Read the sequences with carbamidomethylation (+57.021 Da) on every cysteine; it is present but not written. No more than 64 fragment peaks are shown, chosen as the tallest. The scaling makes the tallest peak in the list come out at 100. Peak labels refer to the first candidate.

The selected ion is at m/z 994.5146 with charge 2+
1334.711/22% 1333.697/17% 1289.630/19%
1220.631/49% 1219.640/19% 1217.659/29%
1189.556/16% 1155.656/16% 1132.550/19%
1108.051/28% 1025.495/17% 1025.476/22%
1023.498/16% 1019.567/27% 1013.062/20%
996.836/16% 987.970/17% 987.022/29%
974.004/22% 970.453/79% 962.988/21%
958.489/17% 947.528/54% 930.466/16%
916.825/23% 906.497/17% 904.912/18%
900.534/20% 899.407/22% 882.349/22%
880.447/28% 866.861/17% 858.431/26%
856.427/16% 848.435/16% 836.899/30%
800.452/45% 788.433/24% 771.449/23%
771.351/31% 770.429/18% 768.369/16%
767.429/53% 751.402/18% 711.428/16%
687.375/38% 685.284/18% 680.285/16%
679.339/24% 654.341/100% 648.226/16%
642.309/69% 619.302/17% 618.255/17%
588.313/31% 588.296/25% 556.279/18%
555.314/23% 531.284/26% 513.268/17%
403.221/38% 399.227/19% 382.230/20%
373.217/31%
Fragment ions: y3+ 373.217; y5+ 531.284; y6+ 588.313; y7+ 687.375; y8+ 800.452; y9+ 947.528; y12+ 1217.659; b3+ 382.230; b4+ 513.268; b5+ 642.309; b6+ 771.351; b7+ 899.407; b8+ 970.453; b9-H2O+ 1023.498
Likeliest peptide: [Delta:H(2)C(2)]-LLEMEEQAAFLVGSATPR
Estimated confidence: fairly high
Mods: an acetaldehyde adduct on the N-terminus
Mass error: +3.1 ppm
Explained intensity: 30%
Bonds covered: 12 of 17
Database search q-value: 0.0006
Taxon: Homo sapiens
Precursor neutral mass: 1987.015 Da
Residues whose order the peaks leave open: L1-E3, S14-A15, T16-R18

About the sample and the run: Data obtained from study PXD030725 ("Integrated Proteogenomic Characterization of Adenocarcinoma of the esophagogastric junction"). The specimen is from Homo sapiens. Tissue ground under liquid nitrogen, lysed, TCA precipitated, trypsin digested; phosphopeptides enriched by IMAC; nanoElute reversed-phase gradient, timsTOF Pro in PASEF mode. Sample details: material: esophagogastric junction tissue. Proteins were digested with trypsin.